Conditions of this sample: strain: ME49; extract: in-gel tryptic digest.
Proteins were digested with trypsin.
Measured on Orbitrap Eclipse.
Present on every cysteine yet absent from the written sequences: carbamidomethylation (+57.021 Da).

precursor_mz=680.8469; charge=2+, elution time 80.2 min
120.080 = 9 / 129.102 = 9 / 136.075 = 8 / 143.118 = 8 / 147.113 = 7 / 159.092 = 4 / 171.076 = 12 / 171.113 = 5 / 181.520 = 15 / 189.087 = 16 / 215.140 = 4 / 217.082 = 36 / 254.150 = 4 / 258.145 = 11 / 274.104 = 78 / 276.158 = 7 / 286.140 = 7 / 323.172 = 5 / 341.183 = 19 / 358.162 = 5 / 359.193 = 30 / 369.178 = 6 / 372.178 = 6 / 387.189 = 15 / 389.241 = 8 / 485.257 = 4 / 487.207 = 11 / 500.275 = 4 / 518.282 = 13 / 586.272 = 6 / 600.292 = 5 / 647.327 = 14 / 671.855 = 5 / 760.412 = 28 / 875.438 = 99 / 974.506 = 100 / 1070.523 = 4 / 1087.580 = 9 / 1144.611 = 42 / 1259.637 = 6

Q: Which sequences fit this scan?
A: TDGLVDLEELEK
Assignment confidence: 99%
Could also be: none found

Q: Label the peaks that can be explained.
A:
147.11	y1 +K
276.16	y2 +E
389.24	y3 +L
518.28	y4 +E
647.33	y5 +E
760.41	y6 +L
875.44	y7 +D
974.51	y8 +V
1087.58	y9 +L
1144.61	y10 +G
1259.64	y11 +D
217.08	b2 +TD
274.10	b3 +G
387.19	b4 +L
129.10	y1-H2O
258.15	y2-H2O
500.28	y4-H2O
369.18	b4-H2O
189.09	a2
359.19	a4
143.12	internal-GL-CO
171.11	internal-GL
286.14	internal-DGL
358.16	internal-DLE
372.18	internal-LEE
487.21	internal-DLEE

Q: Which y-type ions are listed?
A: y1, y2, y3, y4, y5, y6, y7, y8, y9, y10 and y11.